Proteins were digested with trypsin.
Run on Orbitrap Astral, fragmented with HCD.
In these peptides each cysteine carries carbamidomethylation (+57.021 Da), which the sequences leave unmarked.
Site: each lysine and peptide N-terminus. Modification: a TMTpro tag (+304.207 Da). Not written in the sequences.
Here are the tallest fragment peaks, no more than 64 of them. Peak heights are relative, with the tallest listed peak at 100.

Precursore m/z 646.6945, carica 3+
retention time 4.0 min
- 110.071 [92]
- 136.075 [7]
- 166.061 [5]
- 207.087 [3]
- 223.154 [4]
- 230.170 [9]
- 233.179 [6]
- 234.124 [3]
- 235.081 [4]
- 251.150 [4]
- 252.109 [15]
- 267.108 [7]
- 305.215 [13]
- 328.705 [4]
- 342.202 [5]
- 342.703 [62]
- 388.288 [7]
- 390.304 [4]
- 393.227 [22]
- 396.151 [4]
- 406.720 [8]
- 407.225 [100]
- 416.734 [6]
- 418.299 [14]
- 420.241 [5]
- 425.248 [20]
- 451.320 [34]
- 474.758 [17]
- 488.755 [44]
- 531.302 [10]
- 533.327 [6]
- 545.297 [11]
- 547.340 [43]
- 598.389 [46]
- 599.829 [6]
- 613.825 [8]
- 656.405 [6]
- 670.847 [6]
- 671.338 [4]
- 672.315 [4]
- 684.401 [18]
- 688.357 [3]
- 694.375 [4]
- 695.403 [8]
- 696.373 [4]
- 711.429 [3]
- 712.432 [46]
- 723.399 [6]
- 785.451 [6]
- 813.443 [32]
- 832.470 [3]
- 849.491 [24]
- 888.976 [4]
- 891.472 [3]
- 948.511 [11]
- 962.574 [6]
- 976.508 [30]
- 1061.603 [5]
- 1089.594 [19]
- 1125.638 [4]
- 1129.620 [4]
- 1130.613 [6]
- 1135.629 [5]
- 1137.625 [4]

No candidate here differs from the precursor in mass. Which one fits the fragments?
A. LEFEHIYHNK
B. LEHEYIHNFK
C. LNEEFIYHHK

Option: B; peptide: LEHEYIHNFK. Per candidate, the matched b and y ions number 4 for A, 20 for B and 2 for C.

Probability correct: 99%
Fragment annotation: 451.320 y1; 598.389 y2; 712.432 y3; 849.491 y4; 425.248 y4(2+); 962.574 y5; 1125.638 y6; 696.373 y8(2+); 418.299 b1; 547.340 b2; 684.401 b3; 342.703 b3(2+); 813.443 b4; 407.225 b4(2+); 976.508 b5; 488.755 b5(2+); 1089.594 b6; 545.297 b6(2+); 613.825 b7(2+); 670.847 b8(2+); 695.403 y3-17; 832.470 y4-17; 416.734 y4-17(2+); 390.304 a1; 656.405 a3; 785.451 a4; 948.511 a5; 223.154 internal-IH-28; 251.150 internal-IH; 252.109 internal-HN; 267.108 internal-EH; 396.151 internal-EHE; 110.071 imm H; 136.075 imm Y; 305.215 whole tag